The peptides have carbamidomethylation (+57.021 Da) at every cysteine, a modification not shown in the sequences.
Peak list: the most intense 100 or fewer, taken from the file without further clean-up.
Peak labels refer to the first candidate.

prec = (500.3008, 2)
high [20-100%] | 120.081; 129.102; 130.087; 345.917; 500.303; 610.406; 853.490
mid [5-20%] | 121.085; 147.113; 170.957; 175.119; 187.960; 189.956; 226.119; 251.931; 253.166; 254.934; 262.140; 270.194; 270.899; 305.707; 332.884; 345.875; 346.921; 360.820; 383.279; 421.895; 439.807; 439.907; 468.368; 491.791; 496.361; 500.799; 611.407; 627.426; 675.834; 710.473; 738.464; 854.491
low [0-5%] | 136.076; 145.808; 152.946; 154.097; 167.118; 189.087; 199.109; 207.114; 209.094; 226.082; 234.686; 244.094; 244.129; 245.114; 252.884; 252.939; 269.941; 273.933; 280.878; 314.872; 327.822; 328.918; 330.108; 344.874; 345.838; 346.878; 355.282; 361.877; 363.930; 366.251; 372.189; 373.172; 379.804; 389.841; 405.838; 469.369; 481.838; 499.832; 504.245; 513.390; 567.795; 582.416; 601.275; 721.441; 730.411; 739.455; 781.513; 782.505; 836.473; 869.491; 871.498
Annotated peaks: 129.102 [y1-H2O]; 130.087 [y1-NH3]; 500.303 [p++]; 610.406 [b5]; 853.490 [b7]; 147.113 [y1]; 253.166 [b2-NH3]; 496.361 [b4]; 468.368 [a4]; 262.140 [y2]; 710.473 [a6]; 854.491 [b7 M+1]; 738.464 [b6]; 270.194 [b2]; 383.279 [b3]; 611.407 [b5 M+1]; 305.707 [b5++]; 491.791 [p-NH3++]; 372.189 [y3-H2O]; 373.172 [y3-NH3]; 366.251 [b3-NH3]; 730.411 [y6]; 244.129 [y2-H2O]; 836.473 [b7-NH3]; 245.114 [y2-NH3]; 355.282 [a3]; 721.441 [b6-NH3]; 869.491 [y7-NH3]; 504.245 [y4]; 469.369 [a4 M+1]
Proposed peptide: IRLINQDK [99%]
Mods: none; Molecular formula: C43H78N14O13; Bonds covered: 6 of 7; Residues whose order the peaks leave open: I1-R2

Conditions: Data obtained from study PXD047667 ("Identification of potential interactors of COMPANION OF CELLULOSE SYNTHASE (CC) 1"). The sample derives from Arabidopsis thaliana. Immunoprecipitation-mass spectrometry to identify proteins interacting with COMPANION OF CELLULOSE SYNTHASE 1 (CC1), a cellulose synthase complex component that maintains cellulose synthesis under salt stress. GFP-CC1 expressed in the cc1cc2 double mutant was pulled down with anti-GFP beads, with the plasma membrane marker GFP-Lti6b as negative control. Proteins were digested with trypsin. Instrument used: Q Exactive HF. Fragmentation used: HCD.